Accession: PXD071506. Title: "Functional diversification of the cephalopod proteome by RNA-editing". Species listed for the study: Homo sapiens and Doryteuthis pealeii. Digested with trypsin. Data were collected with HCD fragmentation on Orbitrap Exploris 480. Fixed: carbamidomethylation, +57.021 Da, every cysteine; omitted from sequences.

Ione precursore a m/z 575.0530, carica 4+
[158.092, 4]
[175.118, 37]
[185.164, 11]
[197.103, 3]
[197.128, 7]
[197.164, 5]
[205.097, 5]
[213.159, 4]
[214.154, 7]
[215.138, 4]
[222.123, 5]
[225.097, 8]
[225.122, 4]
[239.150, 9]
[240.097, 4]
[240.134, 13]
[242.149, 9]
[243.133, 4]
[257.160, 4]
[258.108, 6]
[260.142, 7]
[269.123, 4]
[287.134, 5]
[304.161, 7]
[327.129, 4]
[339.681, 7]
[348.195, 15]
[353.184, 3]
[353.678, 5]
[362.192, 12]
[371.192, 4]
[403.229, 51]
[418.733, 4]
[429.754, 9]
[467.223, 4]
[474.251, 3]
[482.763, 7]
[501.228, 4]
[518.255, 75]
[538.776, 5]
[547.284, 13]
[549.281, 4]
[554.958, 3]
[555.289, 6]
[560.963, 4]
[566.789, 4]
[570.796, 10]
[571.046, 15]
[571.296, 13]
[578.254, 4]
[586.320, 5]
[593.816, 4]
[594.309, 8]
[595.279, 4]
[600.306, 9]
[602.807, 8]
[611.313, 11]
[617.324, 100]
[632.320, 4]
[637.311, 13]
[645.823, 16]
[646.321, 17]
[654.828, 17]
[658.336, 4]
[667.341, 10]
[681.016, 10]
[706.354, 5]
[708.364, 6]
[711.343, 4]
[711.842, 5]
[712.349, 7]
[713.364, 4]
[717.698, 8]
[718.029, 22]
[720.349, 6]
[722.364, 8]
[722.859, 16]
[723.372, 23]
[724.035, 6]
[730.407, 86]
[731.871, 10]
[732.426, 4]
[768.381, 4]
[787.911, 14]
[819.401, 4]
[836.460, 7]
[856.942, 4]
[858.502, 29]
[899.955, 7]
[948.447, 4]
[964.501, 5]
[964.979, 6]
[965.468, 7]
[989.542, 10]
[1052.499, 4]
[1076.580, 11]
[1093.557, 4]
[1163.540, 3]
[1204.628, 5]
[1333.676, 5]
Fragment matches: 175.118: y1 | 304.161: y2 | 403.229: y3 | 518.255: y4 | 617.324: y5 | 730.407: y6 | 858.502: y7 | 429.754: y7++ | 989.542: y8 | 1076.580: y9 | 1204.628: y10 | 1333.676: y11 | 667.341: y11++ | 787.911: y13++ | 571.296: y14+++ | 899.955: y15++ | 600.306: y15+++ | 681.016: y17+++ | 257.160: b2 | 586.320: b5 | 723.372: b6 | 362.192: b6++ | 836.460: b7 | 418.733: b7++ | 482.763: b8++ | 1093.557: b9 | 547.284: b9++ | 611.313: b10++ | 654.828: b11++ | 720.349: b12++ | 560.963: b14+++ | 632.320: b16+++ | 708.364: b18+++ | 158.092: y1-NH3 | 287.134: y2-NH3 | 501.228: y4-NH3 | 593.816: y10-H2O++ | 594.309: y10-NH3++ | 658.336: y11-H2O++ | 722.364: y12-H2O++ | 722.859: y12-NH3++ | 239.150: b2-H2O | 240.134: b2-NH3 | 706.354: b6-NH3 | 353.184: b6-H2O++ | 353.678: b6-NH3++ | 474.251: b8-NH3++ | 538.776: b9-NH3++ | 645.823: b11-H2O++ | 646.321: b11-NH3++ | 711.343: b12-H2O++ | 711.842: b12-NH3++ | 570.796: precursor-NH3++++ | 185.164: internal LV-CO | 197.103: internal SH-CO | 213.159: internal LV | 214.154: internal QL-CO | 215.138: internal LE-CO | 225.097: internal SH | 225.122: internal LE-H2O | 240.097: internal QE-H2O | 242.149: internal QL | 243.133: internal LE | 258.108: internal QE | 260.142: internal MK | 371.192: internal QLE | 467.223: internal LESH | 571.046: precursor-NH3++++ M+1 | 712.349: b12-NH3++ M+1
Ranked matches:
1. KQLESHLQEQSMKLVDVER	99%
Modifications: none
Chemical formula: C97H165N29O33S
Calculated monoisotopic mass: 2296.1845 Da
Precursor mass error: -0.7 ppm
Protein match: Non-muscle myosin II heavy chain (Q8SWQ7)
Neutral mass: 2296.183 Da
Order not fixed by the main ion series: K1-Q2, L3-E4